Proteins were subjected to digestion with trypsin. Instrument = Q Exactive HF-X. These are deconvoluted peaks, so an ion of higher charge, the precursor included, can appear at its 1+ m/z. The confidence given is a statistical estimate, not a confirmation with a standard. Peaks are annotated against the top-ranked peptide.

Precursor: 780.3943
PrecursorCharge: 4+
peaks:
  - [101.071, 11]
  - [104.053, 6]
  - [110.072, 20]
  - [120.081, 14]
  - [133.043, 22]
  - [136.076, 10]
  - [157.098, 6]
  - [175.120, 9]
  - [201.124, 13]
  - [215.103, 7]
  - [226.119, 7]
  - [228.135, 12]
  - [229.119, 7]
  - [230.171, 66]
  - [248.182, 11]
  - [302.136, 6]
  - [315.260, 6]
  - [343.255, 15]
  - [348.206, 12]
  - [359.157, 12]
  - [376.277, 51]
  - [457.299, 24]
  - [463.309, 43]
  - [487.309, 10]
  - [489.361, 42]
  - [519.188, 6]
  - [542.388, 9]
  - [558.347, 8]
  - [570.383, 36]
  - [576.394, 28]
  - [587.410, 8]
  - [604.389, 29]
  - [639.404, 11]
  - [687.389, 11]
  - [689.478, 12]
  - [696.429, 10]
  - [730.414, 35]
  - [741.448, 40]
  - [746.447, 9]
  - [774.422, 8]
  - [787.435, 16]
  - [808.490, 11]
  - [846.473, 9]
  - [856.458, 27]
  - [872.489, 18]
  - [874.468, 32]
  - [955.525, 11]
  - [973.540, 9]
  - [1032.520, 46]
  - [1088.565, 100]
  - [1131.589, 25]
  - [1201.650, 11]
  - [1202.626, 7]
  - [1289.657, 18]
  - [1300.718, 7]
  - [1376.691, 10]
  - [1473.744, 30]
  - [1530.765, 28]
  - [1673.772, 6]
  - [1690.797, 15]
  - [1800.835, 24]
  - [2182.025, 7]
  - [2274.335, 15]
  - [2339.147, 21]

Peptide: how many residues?
Its length is 24 residues.

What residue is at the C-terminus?
Lysine, i.e. K.

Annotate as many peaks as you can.
y1: 376.277
y2: 489.361
y3: 604.389
y4: 741.448
y5: 872.489
y6: 1032.520
y7: 1131.589
y8: 1202.626
y9: 1289.657
y10: 1376.691
y11: 1473.744
y12: 1530.765
y13: 1690.797
b1: 343.255
b2: 457.299
b3: 570.383
b4: 730.414
b5: 787.435
b6: 874.468
b7: 973.540
b8: 1088.565
b9: 1201.650
b10: 1300.718
y13-NH3: 1673.772
y14-H2O: 1800.835
b6-H2O: 856.458
b7-H2O: 955.525
a1: 315.260
a3: 542.388
a6: 846.473
DI-CO internal: 201.124
VD internal: 215.103
NI internal: 228.135
DI internal: 229.119
SVD internal: 302.136
GSVD internal: 359.157
immonium Q: 101.071
immonium M: 104.053
immonium H: 110.072
immonium C(cam): 133.043
tag ion: 230.171

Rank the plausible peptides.
(+229.16)-INIC(+57.02)GSVDIVQC(+57.02)GPSSAVC(+57.02)MHDLK(+229.16)
ID confidence: secure
Next best: n/a

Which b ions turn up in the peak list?
b1, b2, b3, b4, b5, b6, b7, b8, b9 and b10.

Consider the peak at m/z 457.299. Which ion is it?
m/z: 457.299 | Ion: b2 | Description: the first 2 residues (IN), charge 1+